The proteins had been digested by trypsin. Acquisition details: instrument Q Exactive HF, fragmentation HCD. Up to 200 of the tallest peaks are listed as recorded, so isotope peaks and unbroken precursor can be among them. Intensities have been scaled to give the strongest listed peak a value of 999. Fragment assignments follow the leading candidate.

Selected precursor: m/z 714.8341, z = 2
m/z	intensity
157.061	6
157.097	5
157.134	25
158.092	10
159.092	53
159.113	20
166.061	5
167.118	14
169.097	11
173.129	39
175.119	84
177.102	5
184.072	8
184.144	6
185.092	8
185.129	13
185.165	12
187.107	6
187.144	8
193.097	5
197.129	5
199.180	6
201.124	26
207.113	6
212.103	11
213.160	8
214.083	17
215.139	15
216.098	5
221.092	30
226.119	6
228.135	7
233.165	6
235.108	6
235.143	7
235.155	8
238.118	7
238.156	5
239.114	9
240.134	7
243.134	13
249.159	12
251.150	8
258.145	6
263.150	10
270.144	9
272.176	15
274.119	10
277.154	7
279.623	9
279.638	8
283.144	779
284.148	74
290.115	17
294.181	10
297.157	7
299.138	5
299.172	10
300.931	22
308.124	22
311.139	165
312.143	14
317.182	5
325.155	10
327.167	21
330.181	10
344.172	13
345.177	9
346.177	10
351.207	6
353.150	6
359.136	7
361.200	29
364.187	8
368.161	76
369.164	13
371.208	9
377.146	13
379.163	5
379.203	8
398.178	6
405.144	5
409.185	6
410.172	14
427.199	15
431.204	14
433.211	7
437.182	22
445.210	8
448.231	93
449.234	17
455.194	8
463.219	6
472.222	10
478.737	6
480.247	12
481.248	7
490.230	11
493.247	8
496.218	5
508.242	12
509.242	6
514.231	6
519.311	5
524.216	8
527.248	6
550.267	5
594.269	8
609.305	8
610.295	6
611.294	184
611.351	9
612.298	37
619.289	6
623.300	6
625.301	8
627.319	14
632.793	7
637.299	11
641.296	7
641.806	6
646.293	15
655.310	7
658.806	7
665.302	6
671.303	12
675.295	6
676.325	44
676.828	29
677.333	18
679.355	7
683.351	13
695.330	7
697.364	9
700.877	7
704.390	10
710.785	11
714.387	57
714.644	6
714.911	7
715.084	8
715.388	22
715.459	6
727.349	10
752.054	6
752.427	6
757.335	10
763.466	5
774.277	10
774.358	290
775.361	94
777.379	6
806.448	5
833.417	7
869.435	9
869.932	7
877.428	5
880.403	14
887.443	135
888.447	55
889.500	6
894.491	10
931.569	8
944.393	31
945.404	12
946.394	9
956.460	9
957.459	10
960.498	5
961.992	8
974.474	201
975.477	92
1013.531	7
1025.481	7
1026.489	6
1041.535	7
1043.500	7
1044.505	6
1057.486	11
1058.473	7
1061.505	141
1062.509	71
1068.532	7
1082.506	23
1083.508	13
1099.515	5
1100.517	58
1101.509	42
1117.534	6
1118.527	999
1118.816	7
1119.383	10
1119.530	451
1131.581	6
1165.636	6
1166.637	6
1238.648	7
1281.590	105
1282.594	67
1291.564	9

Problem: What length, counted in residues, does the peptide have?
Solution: The peptide is 11 residues long.

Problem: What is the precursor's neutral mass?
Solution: The neutral mass is 1427.654 Da, from (m/z − 1.00728) × 2.

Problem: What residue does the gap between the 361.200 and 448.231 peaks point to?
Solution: Delta = 87.031; match: serine (S) (residue mass 87.032).

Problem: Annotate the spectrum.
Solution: y9 = 1118.527, a2 = 283.144, y9 M+1 = 1119.530, y5 = 774.358, y7 = 974.474, y4 = 611.294, b2 = 311.139, y8 = 1061.505, y6 = 887.443, y10 = 1281.590, y5 M+1 = 775.361, y3 = 448.231, y7 M+1 = 975.477, y1 = 175.119, b3 = 368.161, a2 M+1 = 284.148, y8 M+1 = 1062.509, y10 M+1 = 1282.594, y9-H2O = 1100.517, y6 M+1 = 888.447, Imm-W = 159.092, int SL-CO = 173.129, y4 M+1 = 612.298, int YG = 221.092, y2 = 361.200, int SL = 201.124, b4-H2O = 437.182, int YGS = 308.124, y3 M+1 = 449.234, int YGS-H2O = 290.115, a4 = 427.199, b2 M+1 = 312.143, y3-NH3 = 431.204, y2-NH3 = 344.172, b3 M+1 = 369.164, int LY-CO = 249.159, b6-H2O = 637.299, y5-NH3 = 757.335, y1-NH3 = 158.092, y7-H2O M+1 = 957.459, int SLY-H2O = 346.177, int SW = 274.119, int GSSL = 345.177, y7-H2O = 956.460, y6-H2O = 869.435, int SLY = 364.187, b4 = 455.194, y4-NH3 = 594.269, b5-H2O = 524.216, int LY = 277.154, y10++ = 641.296, b6 = 655.310, y8-H2O = 1043.500, y7-H2O++ = 478.737, int SLYY = 527.248, y8-H2O M+1 = 1044.505, int YG-CO = 193.097

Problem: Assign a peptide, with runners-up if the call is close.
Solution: FYGSSLYYSWR
Posterior probability: 99%

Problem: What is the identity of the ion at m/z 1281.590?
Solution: m/z 1281.590, ion y10, the last 10 residues (YGSSLYYSWR), charge 1+.

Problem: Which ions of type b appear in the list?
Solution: b2, b3, b4 and b6.